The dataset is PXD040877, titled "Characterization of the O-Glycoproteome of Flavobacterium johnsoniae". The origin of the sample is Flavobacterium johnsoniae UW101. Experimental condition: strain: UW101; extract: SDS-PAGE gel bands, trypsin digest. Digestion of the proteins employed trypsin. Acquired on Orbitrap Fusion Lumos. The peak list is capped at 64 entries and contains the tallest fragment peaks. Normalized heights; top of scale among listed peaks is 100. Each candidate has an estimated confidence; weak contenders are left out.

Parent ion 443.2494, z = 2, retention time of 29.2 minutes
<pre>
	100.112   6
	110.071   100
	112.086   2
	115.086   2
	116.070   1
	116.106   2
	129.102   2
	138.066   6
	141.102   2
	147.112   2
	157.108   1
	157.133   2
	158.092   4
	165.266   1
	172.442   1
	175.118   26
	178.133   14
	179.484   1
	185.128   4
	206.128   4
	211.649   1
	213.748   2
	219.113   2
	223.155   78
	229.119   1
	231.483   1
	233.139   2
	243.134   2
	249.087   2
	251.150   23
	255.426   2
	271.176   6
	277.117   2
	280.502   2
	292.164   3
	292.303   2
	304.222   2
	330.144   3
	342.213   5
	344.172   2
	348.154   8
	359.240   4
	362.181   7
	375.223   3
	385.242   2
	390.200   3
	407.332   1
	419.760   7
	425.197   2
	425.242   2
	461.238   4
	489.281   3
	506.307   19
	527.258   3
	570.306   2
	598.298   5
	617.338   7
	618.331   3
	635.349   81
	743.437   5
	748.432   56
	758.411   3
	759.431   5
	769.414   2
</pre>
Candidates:
  HIEFAIR: 99%
Chemical formula: C41H64N12O10
Calculated monoisotopic mass: 884.4868 Da
Precursor error: -2.9 ppm
Matched intensity: 82%
Bond coverage: 6 of 6
Precursor neutral mass: 884.484 Da
Identified fragments:
ion	m/z
imm H	110.071
imm R-NH3	112.086
y1-H2O	157.108
int AI-CO	157.133
y1-NH3	158.092
y1	175.118
int AI	185.128
int FA	219.113
a2	223.155
b2-H2O	233.139
int IE	243.134
b2	251.150
y2-NH3	271.176
int EF	277.117
int EFA-H2O	330.144
y3-NH3	342.213
int EFA	348.154
y3	359.240
b3-H2O	362.181
int IEF	390.200
int IEFA	461.238
y4-NH3	489.281
y4	506.307
b4	527.258
b5	598.298
y5-H2O	617.338
y5	635.349
y6	748.432